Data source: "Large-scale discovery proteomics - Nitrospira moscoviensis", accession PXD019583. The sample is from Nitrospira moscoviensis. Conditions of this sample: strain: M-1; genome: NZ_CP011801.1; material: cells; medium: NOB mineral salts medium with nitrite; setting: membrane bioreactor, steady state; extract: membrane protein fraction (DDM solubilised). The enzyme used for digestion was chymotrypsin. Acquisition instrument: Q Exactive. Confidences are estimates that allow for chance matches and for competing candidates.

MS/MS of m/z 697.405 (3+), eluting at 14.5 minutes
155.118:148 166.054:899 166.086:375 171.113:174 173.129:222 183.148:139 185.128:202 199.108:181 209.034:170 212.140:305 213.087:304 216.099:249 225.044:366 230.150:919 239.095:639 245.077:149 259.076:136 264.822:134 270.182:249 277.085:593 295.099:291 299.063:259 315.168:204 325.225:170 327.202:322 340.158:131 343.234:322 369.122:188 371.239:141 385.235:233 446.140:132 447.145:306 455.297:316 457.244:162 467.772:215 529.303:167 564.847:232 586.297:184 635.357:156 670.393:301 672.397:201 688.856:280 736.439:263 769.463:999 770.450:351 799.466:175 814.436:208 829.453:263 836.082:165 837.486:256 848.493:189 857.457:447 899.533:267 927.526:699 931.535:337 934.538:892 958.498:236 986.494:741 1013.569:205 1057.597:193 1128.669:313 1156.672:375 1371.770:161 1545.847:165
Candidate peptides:
#1 TKLIERNTTVPTKKSQVF 0.90
Formula: C93H160N26O28
Monoisotopic mass: 2089.1895 Da
Bonds covered: 8 of 17
Protein: Chaperone protein DnaK (dnaK, A0A0K2GDF1)
Position in protein: 404-421
Taxon: Nitrospira moscoviensis
Precursor neutral mass: 2089.193 Da
Order not shown by the fragments: T1-K2, I4-R6, N7-T9, K13-V17
Peaks accounted for: y1 = 166.086; b2-H2O = 212.140; b2 = 230.150; int(SQV) = 315.168; b3-H2O = 325.225; int(PTK) = 327.202; b3 = 343.234; b6++ = 371.239; int(PTKK) = 455.297; y8++ = 467.772; b9++ = 529.303; int(PTKKSQ) = 670.393; y6 = 736.439; y7 = 837.486; y8 = 934.538; b9 = 1057.597; a10 = 1128.669; b10 = 1156.672